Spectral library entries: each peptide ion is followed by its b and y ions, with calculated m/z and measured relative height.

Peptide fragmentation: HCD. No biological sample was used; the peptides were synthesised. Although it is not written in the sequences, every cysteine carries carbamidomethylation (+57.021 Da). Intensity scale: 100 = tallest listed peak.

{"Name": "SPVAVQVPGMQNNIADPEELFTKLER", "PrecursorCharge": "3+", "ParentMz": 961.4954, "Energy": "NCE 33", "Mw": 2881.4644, "peakList": [[1261.68, 100, "y10+"], [1447.74, 33, "y12+"], [631.34, 30, "y10++"], [1376.71, 21, "y11+"], [175.12, 19, "y1+"], [793.46, 17, "y6+"], [417.25, 16, "y3+"], [646.39, 14, "y5+"], [906.54, 14, "y7+"], [1035.58, 12, "y8+"], [1101.55, 9, "y19++"], [545.34, 9, "y4+"], [304.16, 8, "y2+"], [1560.83, 5, "y13+"], [1164.63, 5, "y9+"], [688.86, 4, "y11++"], [966.51, 4, "b10+"], [1215.11, 3, "y21++"], [1674.87, 3, "y14+"], [1151.08, 3, "y20++"], [518.30, 3, "y8++"], [1094.57, 2, "b11+"], [724.38, 2, "y12++"], [780.92, 2, "y13++"], [1788.91, 2, "y15+"], [397.23, 1, "y6++"], [185.09, 1, "b2+"], [1024.51, 1, "y17++"], [355.20, 1, "b4+"]]}

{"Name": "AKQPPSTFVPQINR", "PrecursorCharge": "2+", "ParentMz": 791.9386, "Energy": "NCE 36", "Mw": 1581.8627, "peakList": [[1255.68, 100, "y11+"], [627.36, 97, "y5+"], [628.34, 95, "y11++"], [1158.63, 68, "y10+"], [328.20, 39, "b3+"], [200.14, 31, "b2+"], [1061.57, 29, "y9+"], [175.12, 19, "y1+"], [974.54, 18, "y8+"], [726.43, 17, "y6+"], [873.49, 17, "y7+"], [579.82, 10, "y10++"]]}

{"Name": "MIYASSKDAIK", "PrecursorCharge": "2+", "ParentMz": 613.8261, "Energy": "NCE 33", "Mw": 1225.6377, "peakList": [[982.52, 100, "y9+"], [819.46, 54, "y8+"], [245.13, 46, "b2+"], [748.42, 46, "y7+"], [491.76, 29, "y9++"], [147.11, 19, "y1+"], [408.20, 13, "b3+"], [661.39, 12, "y6+"], [446.26, 10, "y4+"], [331.23, 9, "y3+"], [410.23, 8, "y8++"], [1095.60, 8, "y10+"], [548.31, 7, "y10++"], [574.36, 6, "y5+"], [967.46, 6, "b9+"], [374.71, 4, "y7++"], [896.42, 4, "b8+"], [260.20, 4, "y2+"], [653.30, 3, "b6+"], [479.23, 3, "b4+"]]}

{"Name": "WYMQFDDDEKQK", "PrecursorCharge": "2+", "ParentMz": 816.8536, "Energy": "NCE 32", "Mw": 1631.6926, "peakList": [[350.15, 100, "b2+"], [1283.56, 98, "y10+"], [1024.46, 72, "y8+"], [642.28, 36, "y10++"], [762.36, 33, "y6+"], [1152.52, 33, "y9+"], [147.11, 32, "y1+"], [877.39, 20, "y7+"], [532.31, 15, "y4+"], [647.34, 14, "y5+"], [1446.62, 11, "y11+"], [275.17, 10, "y2+"], [723.81, 10, "y11++"]]}

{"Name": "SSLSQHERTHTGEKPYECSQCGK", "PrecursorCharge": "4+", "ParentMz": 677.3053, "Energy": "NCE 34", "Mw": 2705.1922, "peakList": [[807.02, 100, "y20+++"], [735.33, 52, "y18+++"], [1128.44, 51, "y9+"], [564.73, 38, "y9++"], [868.33, 33, "y7+"], [844.72, 30, "y21+++"], [739.29, 30, "y6+"], [175.07, 30, "b2+"], [689.64, 30, "y17+++"], [772.33, 27, "y13++"], [579.26, 27, "y5+"], [789.88, 27, "b14++"], [364.16, 25, "y3+"], [204.13, 23, "y2+"], [778.01, 19, "y19+++"], [1031.39, 18, "y8+"], [147.11, 17, "y1+"], [628.77, 16, "y10++"], [656.65, 16, "b17+++"], [725.84, 16, "b13++"], [646.62, 13, "y16+++"], [873.73, 12, "y22+++"], [375.19, 12, "b4+"], [613.63, 9, "b16+++"], [640.30, 8, "b6+"], [492.22, 7, "y4+"]]}

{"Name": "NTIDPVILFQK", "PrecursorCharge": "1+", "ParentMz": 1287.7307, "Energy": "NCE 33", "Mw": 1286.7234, "peakList": [[844.53, 100, "y7+"], [648.41, 94, "y5+"], [535.32, 89, "y4+"], [422.24, 82, "y3+"], [640.33, 69, "b6+"], [444.21, 69, "b4+"], [753.41, 68, "b7+"], [216.10, 58, "b2+"]]}

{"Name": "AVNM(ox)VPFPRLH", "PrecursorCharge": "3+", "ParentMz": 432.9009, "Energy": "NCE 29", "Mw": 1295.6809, "peakList": [[766.44, 100, "y6+"], [522.31, 27, "y4+"], [383.72, 19, "y6++"], [171.11, 16, "b2+"], [865.50, 13, "y7+"], [563.79, 8, "y9++"], [156.08, 7, "y1+"], [669.38, 6, "y5+"], [433.26, 5, "y7++"], [285.16, 3, "b3+"], [335.20, 3, "y5++"], [432.19, 3, "b4+"], [531.26, 2, "b5+"], [269.16, 2, "y2+"], [261.66, 2, "y4++"], [506.77, 2, "y8++"], [425.26, 1, "y3+"], [613.33, 1, "y10++"], [514.77, 1, "b9++"], [628.31, 1, "b6+"], [1012.54, 1, "y8+"]]}

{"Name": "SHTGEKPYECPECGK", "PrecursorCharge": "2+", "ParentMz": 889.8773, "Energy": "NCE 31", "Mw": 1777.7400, "peakList": [[1139.45, 100, "y9+"], [225.10, 85, "b2+"], [590.26, 53, "y5+"], [364.16, 41, "y3+"], [640.30, 37, "b6+"], [512.21, 36, "b5+"], [326.15, 33, "b3+"], [777.83, 30, "y13++"], [750.29, 29, "y6+"], [1453.61, 26, "y12+"], [1554.66, 24, "y13+"], [1189.49, 23, "b10+"], [1267.54, 21, "y10+"], [1029.46, 16, "b9+"], [204.13, 13, "y2+"], [1415.59, 11, "b12+"], [846.36, 10, "y14++"], [879.33, 10, "y7+"], [816.82, 8, "b14++"], [383.17, 8, "b4+"], [788.31, 8, "b13++"], [1042.40, 7, "y8+"], [708.30, 7, "b12++"], [493.21, 5, "y4+"], [900.42, 5, "b8+"], [1396.59, 5, "y11+"], [634.28, 5, "y10++"], [1575.62, 4, "b13+"], [595.25, 3, "b10++"], [147.11, 3, "y1+"], [737.36, 3, "b7+"], [643.78, 2, "b11++"]]}